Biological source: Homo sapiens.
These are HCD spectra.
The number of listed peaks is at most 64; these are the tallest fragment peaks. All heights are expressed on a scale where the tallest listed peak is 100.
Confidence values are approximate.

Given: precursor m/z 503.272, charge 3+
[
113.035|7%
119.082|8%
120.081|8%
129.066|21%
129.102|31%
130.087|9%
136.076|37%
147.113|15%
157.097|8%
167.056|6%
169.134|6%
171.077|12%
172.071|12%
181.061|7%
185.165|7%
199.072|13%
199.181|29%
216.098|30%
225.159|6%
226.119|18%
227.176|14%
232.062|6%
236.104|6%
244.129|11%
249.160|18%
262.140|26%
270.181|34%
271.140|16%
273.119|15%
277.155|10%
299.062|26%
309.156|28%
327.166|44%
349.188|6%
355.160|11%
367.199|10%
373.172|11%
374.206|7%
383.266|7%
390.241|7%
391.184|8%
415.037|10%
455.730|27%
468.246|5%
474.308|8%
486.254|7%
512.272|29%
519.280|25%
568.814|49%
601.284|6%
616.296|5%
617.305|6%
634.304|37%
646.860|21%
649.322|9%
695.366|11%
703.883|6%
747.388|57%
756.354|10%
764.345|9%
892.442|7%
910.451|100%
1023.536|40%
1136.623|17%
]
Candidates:
1. TNGVLLYLDKEDK 99%
Modifications: none
Chemical formula: C67H110N16O23
Share of listed intensity explained: 74%
Bonds covered: 12 of 12
Protein: Cerebellin-4 (CBLN4, Q9NTU7)
Taxon: Homo sapiens
What each peak is: y1 (147.11) | y2 (262.14) | y3 (391.18) | y4 (519.28) | y5 (634.30) | y6 (747.39) | y7 (910.45) | y7++ (455.73) | y8 (1023.54) | y8++ (512.27) | y9 (1136.62) | y9++ (568.81) | y11++ (646.86) | y12++ (703.88) | b2 (216.10) | b3 (273.12) | y1-H2O (129.10) | y1-NH3 (130.09) | y2-H2O (244.13) | y3-H2O (373.17) | y5-H2O (616.30) | y7-H2O (892.44) | y12-NH3++ (695.37) | b2-NH3 (199.07) | b4-NH3 (355.16) | b5-NH3 (468.25) | int GV (157.10) | int NG (172.07) | int LL-CO (199.18) | int LL (227.18) | int LY-CO (249.16) | int GVL (270.18) | int NGV (271.14) | int LY (277.16) | int GVLL (383.27) | int LLY (390.24) | int LDKE (486.25) | immonium Y (136.08)